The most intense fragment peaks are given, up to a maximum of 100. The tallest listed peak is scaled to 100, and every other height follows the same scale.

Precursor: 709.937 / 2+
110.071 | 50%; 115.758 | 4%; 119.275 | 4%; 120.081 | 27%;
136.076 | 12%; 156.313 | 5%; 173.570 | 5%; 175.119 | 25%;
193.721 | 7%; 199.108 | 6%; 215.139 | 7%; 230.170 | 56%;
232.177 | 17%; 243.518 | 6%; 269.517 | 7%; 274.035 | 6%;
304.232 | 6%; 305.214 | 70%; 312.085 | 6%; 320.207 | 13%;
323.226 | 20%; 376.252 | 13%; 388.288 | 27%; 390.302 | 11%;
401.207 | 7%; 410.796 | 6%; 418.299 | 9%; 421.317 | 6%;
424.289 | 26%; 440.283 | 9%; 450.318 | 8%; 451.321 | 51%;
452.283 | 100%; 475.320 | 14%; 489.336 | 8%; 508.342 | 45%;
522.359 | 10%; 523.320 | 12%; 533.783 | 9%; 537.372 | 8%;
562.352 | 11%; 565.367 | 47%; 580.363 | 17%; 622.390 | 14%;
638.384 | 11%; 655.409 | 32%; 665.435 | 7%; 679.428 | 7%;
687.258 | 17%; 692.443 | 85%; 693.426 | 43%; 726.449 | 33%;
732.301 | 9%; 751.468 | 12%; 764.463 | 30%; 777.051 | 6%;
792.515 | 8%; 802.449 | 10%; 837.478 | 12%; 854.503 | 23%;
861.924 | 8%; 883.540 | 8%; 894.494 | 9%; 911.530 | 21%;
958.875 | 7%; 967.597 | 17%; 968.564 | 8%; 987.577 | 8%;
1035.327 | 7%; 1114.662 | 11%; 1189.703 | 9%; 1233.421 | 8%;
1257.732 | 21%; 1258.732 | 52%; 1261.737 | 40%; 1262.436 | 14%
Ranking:
* (tmtpro)-FIQAFGK(tmtpro), 99%
Chemical formula: C56[13C]14H109N11[15N]4O15
Explained intensity: 43%
Cleavages seen: 6 of 6
Protein: DNA-dependent protein kinase catalytic subunit (Prkdc, P97313)
Organism: Mus musculus
Identified fragments: 451.321 [y1 +K(tmtpro)], 508.342 [y2 +G], 655.409 [y3 +F], 726.449 [y4 +A], 854.503 [y5 +Q], 967.597 [y6 +I], 452.283 [b1 +(tmtpro)-F], 565.367 [b2 +I], 693.426 [b3 +Q], 764.463 [b4 +A], 911.530 [b5 +F], 638.384 [y3-NH3], 837.478 [y5-NH3], 424.289 [a1], 537.372 [a2], 665.435 [a3], 883.540 [a5], 120.081 [imm. F], 305.214 [intact tag]

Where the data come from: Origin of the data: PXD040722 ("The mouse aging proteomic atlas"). Organism of origin: Mus musculus. Digestion enzyme: trypsin. Acquisition was done on Orbitrap Fusion Lumos.